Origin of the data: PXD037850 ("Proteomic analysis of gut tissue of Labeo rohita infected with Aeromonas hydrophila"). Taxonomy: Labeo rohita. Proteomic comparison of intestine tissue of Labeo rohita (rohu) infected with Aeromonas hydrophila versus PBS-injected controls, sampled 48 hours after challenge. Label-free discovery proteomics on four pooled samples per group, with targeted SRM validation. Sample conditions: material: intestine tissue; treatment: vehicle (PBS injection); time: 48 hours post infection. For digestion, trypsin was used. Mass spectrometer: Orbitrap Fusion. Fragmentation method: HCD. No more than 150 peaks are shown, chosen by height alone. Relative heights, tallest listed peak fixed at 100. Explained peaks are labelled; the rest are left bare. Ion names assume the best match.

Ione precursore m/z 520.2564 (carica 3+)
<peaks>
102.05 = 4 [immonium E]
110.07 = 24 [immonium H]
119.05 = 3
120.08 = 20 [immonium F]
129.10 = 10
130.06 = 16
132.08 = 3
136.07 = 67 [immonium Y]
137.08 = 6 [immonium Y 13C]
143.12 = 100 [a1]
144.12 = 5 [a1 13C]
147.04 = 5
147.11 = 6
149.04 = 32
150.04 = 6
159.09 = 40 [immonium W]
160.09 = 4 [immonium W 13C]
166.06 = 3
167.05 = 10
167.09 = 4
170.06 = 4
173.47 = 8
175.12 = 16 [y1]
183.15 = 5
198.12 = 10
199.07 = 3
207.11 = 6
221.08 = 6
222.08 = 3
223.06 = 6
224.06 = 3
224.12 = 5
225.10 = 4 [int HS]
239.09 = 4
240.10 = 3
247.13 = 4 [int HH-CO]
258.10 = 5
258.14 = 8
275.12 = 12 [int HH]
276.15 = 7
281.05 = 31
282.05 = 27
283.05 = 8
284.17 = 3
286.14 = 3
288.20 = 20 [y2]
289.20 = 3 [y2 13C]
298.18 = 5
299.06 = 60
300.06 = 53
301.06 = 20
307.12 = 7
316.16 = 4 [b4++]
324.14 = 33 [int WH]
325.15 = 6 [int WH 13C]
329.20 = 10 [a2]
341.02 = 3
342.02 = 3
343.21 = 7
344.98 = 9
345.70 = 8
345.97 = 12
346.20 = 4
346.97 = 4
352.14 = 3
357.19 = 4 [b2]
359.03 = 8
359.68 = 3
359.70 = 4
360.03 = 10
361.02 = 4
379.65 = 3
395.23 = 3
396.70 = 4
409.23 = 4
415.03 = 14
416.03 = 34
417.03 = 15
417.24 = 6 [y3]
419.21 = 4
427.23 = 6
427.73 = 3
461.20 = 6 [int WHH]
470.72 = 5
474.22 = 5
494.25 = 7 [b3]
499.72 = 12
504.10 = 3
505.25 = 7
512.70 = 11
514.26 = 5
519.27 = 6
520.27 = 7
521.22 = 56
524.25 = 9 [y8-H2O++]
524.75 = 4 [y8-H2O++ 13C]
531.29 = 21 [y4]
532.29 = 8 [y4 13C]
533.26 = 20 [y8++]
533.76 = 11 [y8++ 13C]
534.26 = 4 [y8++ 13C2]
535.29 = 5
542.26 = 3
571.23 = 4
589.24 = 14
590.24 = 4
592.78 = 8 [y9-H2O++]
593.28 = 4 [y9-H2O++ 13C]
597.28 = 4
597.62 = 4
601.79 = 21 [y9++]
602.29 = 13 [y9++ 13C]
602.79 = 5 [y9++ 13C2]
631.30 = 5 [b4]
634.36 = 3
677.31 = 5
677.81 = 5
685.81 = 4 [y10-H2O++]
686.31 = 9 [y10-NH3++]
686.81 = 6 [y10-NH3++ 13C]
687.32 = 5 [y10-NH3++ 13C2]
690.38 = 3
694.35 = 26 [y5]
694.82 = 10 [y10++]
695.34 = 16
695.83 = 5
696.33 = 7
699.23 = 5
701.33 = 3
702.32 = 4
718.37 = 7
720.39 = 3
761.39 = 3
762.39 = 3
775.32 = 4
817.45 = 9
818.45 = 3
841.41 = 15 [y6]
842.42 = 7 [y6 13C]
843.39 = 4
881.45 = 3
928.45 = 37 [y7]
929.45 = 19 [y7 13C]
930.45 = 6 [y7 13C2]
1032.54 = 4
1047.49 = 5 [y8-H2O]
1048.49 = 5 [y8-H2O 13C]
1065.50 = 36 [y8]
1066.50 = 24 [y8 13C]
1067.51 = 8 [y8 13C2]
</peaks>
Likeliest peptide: (cam)-IWHHSFYNELR, 0.75
Neutral mass: 1557.747 Da